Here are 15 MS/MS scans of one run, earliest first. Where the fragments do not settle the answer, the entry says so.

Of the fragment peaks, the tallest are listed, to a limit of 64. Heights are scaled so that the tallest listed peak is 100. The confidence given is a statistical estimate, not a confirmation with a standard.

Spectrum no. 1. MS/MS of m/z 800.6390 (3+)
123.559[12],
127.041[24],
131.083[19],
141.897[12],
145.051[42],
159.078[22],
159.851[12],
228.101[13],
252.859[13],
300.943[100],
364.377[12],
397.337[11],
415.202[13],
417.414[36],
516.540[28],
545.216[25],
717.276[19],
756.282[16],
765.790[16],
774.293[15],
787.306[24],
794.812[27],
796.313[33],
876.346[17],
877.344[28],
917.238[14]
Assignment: none found

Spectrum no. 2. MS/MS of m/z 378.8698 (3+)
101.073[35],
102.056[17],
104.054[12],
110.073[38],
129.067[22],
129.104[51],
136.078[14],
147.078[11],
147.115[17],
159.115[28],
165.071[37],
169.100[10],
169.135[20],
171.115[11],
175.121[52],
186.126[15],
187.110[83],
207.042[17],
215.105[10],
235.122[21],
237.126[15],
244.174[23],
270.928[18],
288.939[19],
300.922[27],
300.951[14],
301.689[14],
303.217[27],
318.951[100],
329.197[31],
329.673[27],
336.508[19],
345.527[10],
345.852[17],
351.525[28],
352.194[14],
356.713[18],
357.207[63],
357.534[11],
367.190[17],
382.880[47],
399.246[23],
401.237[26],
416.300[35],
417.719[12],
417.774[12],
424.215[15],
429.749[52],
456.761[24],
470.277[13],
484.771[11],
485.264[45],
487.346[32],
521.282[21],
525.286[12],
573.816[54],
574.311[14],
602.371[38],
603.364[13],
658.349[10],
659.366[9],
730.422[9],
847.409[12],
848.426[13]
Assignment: not identified

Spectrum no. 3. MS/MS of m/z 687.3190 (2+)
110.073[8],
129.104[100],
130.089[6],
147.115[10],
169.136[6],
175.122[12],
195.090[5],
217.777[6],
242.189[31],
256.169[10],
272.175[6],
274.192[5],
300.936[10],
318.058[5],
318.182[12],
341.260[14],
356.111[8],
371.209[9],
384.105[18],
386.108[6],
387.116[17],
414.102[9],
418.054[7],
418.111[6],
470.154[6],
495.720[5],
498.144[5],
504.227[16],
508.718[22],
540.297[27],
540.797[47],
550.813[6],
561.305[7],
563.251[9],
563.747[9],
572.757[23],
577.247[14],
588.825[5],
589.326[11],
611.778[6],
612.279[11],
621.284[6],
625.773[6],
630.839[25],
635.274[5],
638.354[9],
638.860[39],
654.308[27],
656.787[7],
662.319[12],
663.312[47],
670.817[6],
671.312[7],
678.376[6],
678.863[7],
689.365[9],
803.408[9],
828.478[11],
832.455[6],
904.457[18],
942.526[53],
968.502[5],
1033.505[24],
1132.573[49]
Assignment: no reliable match

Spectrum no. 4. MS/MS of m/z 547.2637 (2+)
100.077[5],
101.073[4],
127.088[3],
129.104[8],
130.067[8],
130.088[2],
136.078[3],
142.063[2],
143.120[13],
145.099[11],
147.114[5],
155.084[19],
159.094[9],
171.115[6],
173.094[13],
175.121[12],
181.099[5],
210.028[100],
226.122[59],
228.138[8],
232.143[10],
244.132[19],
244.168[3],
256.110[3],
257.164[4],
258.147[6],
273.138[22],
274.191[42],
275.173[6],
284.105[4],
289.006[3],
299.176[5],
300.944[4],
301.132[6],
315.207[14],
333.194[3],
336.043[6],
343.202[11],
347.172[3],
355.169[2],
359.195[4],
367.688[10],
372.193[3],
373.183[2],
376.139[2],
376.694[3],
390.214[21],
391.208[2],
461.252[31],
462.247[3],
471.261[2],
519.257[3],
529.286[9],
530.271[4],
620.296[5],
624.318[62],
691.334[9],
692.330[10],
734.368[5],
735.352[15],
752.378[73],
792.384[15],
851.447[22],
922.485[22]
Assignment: no reliable match

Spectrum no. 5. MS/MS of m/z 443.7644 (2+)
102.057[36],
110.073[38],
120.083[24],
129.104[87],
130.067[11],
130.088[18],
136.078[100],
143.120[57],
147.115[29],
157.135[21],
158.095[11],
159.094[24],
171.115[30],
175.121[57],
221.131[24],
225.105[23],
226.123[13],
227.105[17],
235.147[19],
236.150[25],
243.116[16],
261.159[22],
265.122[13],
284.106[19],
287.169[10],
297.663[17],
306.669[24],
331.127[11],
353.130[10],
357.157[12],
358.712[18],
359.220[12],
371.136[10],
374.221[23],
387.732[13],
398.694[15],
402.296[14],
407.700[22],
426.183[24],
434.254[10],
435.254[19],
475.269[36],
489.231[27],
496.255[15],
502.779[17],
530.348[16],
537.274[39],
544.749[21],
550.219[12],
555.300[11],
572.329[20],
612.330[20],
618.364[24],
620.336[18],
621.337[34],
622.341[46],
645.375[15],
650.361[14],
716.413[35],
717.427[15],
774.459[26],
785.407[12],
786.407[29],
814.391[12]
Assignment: GIADKLNR
Match probability: 70%
Marked peaks:
175.121 → y1
143.120 → a2
716.413 → y6
171.115 → b2
435.254 → prec-NH3++
358.712 → y6++
530.348 → y4
645.375 → y5
158.095 → y1-NH3

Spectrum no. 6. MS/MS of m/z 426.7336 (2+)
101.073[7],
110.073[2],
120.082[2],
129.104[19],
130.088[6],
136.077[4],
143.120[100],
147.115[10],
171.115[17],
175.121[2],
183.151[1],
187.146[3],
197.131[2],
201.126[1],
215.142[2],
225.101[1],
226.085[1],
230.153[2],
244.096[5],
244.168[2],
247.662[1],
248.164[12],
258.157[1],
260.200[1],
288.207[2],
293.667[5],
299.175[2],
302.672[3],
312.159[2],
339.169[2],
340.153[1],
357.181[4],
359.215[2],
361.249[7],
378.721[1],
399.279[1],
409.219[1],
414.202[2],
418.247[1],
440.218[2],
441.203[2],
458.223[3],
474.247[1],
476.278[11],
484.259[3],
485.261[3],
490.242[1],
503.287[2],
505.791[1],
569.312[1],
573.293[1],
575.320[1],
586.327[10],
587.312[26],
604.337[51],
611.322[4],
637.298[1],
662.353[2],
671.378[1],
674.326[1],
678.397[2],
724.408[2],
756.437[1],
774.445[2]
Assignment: KTM[Oxidation]DLTK
Match probability: 85%
Molecular formula: C35H65N9O13S
Intensity explained: 18%
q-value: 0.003
From protein: DUF4097 domain-containing protein (CKN69_12810, A0A5F0MD39)
Species: Carnobacterium divergens
Marked peaks:
129.104 → y1-H2O
248.164 → y2
476.278 → y4
147.115 → y1
361.249 → y3
130.088 → y1-NH3
230.153 → b2
312.159 → y5++

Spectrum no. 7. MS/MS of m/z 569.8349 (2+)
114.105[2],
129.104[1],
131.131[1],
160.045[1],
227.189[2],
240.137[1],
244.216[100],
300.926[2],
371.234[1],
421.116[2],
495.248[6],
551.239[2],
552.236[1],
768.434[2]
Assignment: unassigned

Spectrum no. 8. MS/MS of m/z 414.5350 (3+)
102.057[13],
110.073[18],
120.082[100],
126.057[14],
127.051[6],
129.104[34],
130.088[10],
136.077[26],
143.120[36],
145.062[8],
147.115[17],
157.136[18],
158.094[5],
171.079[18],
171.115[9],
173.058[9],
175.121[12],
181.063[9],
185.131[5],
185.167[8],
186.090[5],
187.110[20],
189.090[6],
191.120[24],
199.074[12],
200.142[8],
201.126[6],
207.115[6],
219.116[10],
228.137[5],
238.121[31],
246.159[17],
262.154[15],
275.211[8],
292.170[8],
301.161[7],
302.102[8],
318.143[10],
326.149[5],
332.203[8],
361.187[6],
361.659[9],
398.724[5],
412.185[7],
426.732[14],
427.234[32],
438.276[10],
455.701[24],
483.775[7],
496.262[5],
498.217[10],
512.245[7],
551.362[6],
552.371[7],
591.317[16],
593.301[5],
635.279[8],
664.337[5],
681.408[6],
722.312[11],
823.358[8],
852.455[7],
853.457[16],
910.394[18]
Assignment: no peptide assigned

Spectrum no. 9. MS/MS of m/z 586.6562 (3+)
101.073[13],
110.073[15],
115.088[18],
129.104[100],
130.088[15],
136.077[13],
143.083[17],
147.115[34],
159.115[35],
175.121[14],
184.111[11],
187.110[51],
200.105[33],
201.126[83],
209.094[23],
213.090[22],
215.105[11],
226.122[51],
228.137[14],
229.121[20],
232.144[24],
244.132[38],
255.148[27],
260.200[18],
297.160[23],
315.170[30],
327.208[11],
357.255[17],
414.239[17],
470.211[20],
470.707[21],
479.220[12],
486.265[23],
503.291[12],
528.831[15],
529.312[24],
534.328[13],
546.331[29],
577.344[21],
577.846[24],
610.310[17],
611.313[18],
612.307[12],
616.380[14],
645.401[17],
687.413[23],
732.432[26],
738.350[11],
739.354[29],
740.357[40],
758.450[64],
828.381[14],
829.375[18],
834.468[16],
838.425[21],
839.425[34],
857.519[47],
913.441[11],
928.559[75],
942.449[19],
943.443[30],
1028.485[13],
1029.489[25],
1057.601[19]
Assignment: EKDNTLPDLSVGDKVK
Match probability: 90%
Molecular formula: C75H128N20O28
Intensity explained: 16%
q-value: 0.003
From protein: DNA topoisomerase 1 (topA, A0AB35G0T6)
Species: Leuconostoc gelidum
Marked peaks:
129.104 → y1-H2O
147.115 → y1
546.331 → y5
732.432 → y7
1057.601 → y10
357.255 → y3-NH3
645.401 → y6
130.088 → y1-NH3
913.441 → b8

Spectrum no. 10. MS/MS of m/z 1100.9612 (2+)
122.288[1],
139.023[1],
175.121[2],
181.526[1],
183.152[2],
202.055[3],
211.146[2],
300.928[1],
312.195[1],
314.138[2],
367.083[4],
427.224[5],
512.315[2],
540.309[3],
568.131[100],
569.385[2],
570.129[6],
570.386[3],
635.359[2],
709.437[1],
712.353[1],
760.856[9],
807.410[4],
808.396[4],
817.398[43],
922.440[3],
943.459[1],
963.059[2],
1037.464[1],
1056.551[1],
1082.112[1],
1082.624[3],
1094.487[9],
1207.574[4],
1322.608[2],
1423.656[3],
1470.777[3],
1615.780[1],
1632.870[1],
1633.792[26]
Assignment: unidentified

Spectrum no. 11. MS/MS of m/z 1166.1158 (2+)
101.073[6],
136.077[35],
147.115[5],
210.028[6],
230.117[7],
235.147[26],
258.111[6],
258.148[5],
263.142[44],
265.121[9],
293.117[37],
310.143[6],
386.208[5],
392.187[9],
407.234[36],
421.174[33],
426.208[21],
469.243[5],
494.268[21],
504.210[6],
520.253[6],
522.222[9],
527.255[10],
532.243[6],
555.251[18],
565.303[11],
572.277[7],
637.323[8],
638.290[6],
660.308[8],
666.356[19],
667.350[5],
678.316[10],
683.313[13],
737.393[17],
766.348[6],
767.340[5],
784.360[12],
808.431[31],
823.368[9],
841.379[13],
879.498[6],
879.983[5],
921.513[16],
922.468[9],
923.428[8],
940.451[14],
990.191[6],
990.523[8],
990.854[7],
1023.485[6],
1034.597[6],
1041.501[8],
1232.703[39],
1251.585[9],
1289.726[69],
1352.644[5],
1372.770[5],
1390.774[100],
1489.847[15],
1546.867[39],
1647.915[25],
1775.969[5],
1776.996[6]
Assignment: no confident match

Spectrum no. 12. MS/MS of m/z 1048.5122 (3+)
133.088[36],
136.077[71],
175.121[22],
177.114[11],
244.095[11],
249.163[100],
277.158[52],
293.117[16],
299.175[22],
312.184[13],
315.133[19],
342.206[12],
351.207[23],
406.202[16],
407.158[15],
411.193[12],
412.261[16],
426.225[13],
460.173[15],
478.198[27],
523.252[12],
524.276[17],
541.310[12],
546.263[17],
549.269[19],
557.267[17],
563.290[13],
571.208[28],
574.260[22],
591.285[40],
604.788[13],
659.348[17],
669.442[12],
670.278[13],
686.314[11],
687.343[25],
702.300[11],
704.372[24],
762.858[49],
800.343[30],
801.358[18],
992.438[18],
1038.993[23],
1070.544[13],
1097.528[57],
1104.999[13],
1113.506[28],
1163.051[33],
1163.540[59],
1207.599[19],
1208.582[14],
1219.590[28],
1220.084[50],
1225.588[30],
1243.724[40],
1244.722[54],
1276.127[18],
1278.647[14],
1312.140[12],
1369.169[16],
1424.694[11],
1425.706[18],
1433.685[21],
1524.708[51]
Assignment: unidentified

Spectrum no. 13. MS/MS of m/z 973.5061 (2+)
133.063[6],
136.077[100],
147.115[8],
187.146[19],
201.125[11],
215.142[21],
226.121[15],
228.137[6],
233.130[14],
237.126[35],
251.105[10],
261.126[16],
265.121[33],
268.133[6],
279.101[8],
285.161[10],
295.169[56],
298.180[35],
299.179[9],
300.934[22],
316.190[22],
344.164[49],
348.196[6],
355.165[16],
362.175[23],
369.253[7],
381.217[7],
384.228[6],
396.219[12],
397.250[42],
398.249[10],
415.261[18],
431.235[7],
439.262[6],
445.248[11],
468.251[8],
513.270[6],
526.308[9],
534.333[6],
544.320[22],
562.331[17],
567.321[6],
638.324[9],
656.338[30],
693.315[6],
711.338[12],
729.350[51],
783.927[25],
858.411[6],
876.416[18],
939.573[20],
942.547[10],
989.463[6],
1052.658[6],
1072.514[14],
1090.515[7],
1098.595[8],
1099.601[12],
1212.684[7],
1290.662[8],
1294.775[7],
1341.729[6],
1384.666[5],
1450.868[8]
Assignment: TLTVFPTSINTDPYTYL
Match probability: 90%
Molecular formula: C91H136N18O29
Intensity explained: 60%
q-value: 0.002
Marked peaks:
136.077 → immonium Y
295.169 → y2
344.164 → int PYT-H2O
397.250 → b4-H2O
298.180 → b3-H2O
237.126 → int YT-CO
265.121 → int YT
656.338 → y5
362.175 → int PYT
316.190 → b3
544.320 → b5-H2O
215.142 → b2
187.146 → a2
415.261 → b4
562.331 → b5
261.126 → int PY
233.130 → int PY-CO
396.219 → y3
201.125 → int TV
445.248 → int TVFP
942.547 → b9-H2O
638.324 → y5-H2O
513.270 → int PTSIN
534.333 → a5
348.196 → int TVF
Apparently also in the isolation window: VQGVLGVELLPQEIALIR, 2+, precursor 974.10. Ions: b2 228.137, b3 285.161, b4 384.228, y8 939.573, y9 1052.658

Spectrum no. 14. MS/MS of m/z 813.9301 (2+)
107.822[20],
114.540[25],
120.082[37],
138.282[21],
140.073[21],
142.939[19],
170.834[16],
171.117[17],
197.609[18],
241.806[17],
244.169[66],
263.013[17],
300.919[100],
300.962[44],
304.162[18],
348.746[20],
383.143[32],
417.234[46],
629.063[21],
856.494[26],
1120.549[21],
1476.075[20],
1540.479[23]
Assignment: none found

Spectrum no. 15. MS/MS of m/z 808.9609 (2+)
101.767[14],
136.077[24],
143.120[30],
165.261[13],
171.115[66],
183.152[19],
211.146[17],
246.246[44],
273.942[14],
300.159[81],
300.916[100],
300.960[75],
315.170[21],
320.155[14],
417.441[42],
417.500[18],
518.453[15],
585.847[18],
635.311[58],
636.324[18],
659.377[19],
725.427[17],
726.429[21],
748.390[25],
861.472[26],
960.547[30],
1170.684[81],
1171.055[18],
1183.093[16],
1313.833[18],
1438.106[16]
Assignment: GLEFPIVILPEFDK
Match probability: 99%
Molecular formula: C79H121N15O21
Intensity explained: 47%
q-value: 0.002
Marked peaks:
1170.684 → y10
300.159 → b3
171.115 → b2
635.311 → y5
143.120 → a2
960.547 → y8
861.472 → y7
748.390 → y6
659.377 → y11++
183.152 → int PI-CO
585.847 → y10++
211.146 → int PI

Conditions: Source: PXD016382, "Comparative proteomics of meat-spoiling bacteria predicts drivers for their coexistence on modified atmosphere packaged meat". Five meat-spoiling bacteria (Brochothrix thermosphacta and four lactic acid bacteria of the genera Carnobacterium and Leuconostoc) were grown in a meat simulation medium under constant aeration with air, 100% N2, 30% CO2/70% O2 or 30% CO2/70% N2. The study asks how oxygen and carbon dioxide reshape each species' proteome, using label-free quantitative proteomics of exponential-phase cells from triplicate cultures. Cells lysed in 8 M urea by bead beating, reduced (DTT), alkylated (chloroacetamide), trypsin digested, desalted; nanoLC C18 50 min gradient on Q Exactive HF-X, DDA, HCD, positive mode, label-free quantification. The sample: material: bacterial cells; medium: meat simulation medium; time: exponential growth phase. Digestion was done with trypsin. These are HCD spectra acquired on Q Exactive HF-X.